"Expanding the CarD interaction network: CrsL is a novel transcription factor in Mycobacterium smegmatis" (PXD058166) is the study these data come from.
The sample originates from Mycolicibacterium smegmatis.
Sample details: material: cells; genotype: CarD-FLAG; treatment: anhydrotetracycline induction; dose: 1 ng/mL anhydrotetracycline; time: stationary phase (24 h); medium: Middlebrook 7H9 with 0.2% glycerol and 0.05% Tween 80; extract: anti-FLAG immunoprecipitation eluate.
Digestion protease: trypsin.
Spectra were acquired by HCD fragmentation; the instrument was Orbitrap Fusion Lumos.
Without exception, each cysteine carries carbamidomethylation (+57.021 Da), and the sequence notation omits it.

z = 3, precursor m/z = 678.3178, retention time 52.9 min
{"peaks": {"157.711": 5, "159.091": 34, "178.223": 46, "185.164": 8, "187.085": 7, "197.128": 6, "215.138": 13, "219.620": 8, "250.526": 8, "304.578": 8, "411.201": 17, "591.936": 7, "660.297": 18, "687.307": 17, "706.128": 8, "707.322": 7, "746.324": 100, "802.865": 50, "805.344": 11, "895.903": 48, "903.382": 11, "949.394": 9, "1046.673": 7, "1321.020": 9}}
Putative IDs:
#1 ELWLGDRVDFDGEYYR (0.90)
Formula: C93H129N23O29 | Precursor mass error: -0.5 ppm | Organism: Mycolicibacterium smegmatis | Observed mass: 2031.932 Da
Assignments:
159.091  immonium W
215.138  a2
411.201  b3-18
660.297  y10^2
687.307  y5
746.324  y12^2
802.865  y13^2
895.903  y14^2
949.394  y7